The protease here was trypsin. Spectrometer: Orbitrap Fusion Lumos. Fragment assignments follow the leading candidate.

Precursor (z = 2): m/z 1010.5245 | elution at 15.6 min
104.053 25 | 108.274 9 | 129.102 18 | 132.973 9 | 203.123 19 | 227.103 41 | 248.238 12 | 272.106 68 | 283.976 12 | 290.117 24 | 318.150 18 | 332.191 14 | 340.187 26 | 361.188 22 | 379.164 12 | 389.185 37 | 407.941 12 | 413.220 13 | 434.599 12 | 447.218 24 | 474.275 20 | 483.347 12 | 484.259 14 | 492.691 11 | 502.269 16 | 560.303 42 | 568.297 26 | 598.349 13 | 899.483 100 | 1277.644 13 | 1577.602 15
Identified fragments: 899.483 [y8], 272.106 [b3-18], 560.303 [y5], 227.103 [int(PE)], 389.185 [b4], 340.187 [int(PEI)], 568.297 [int(PEILD)], 104.053 [M immonium], 290.117 [b3], 447.218 [y4], 361.188 [a4], 474.275 [a5], 129.102 [y1-18], 318.150 [int(SMV)], 502.269 [b5], 484.259 [b5-18], 332.191 [y3], 1277.644 [y12], 379.164 [int(SSGF)]
Assignment: ASMVLLQSSGFPEILDANK
Confidence: good
Could also be: none
Elemental formula: C89H146N22O29S
Calculated monoisotopic mass: 2019.0347 Da
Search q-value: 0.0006